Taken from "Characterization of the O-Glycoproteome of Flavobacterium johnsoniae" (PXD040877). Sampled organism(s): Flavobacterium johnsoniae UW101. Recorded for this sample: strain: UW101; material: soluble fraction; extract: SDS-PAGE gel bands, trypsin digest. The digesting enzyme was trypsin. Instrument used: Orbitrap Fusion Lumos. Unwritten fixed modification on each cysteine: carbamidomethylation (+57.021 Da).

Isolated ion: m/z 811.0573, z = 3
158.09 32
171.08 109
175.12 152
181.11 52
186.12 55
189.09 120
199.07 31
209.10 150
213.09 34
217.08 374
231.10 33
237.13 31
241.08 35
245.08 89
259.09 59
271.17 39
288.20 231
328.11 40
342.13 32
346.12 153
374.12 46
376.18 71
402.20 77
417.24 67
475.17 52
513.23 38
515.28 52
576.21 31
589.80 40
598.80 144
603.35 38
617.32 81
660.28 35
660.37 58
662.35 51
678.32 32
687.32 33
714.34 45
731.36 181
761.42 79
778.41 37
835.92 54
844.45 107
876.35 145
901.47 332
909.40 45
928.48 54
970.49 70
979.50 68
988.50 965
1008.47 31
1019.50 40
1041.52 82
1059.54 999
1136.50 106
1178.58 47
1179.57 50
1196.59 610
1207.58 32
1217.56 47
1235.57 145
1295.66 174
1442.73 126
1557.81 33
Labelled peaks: y1 175.12; y2 288.20; y3 417.24; y5 617.32; y6 731.36; y7 844.45; y8 901.47; y9 988.50; y10 1059.54; y11 1196.59; y11++ 598.80; y12 1295.66; y13 1442.73; y14++ 778.41; y15++ 835.92; y17++ 928.48; b2 217.08; b3 346.12; b4 475.17; b5 576.21; b8 876.35; b10 1136.50; b11 1235.57; y1-NH3 158.09; y2-NH3 271.17; y6-NH3 714.34; y9-H2O 970.49; y10-H2O 1041.52; y11-H2O 1178.58; y11-NH3 1179.57; y11-H2O++ 589.80; b2-H2O 199.07; b3-H2O 328.11; b11-H2O 1217.56; a2 189.09; a11 1207.58; HA-CO internal 181.11; GK internal 186.12; HA internal 209.10; ET-H2O internal 213.09; ET internal 231.10; VH internal 237.13; EE-H2O internal 241.08; DE internal 245.08; EE internal 259.09; DEE internal 374.12; DIF internal 376.18; TGKD internal 402.20
Rank 1: TDEETGKDIFVHASGINAEELR (99%)
Chemical formula: C103H163N29O39
Theoretical neutral mass: 2430.1663 Da
Matched intensity: 90%
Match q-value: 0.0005
Organism: Flavobacterium johnsoniae
Termini: one end was not made by the enzyme